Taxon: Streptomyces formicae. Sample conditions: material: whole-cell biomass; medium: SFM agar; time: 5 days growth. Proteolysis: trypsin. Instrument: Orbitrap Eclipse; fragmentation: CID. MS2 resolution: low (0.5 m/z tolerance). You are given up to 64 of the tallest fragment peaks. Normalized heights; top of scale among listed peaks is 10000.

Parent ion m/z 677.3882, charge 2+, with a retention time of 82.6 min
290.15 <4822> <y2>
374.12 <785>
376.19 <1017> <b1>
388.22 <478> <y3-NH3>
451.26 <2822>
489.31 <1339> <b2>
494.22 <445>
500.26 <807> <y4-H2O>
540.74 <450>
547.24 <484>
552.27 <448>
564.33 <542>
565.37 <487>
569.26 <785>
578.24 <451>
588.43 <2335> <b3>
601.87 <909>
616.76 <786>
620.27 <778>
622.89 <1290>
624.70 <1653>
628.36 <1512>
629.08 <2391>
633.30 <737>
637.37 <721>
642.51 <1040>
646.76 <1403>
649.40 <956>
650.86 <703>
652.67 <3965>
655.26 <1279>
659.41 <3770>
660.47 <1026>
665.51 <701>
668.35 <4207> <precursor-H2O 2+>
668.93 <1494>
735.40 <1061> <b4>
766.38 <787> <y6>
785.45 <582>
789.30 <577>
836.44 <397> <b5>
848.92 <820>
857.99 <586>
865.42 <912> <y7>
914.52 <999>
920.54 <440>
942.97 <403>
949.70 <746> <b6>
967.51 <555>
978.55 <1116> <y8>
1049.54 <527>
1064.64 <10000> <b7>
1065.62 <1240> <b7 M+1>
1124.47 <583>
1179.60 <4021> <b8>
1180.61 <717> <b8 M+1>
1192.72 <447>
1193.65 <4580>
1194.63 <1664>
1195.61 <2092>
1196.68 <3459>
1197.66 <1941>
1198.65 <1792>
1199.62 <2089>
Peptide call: [TMTpro]-ALVFTLDDR
Confidence in the match: 99%
PTMs: a TMTpro tag on the N-terminus; Precursor mass error: -0.4 ppm; Share of listed intensity explained: 38%; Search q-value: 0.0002; Species: Streptomyces formicae; Order not shown by the fragments: none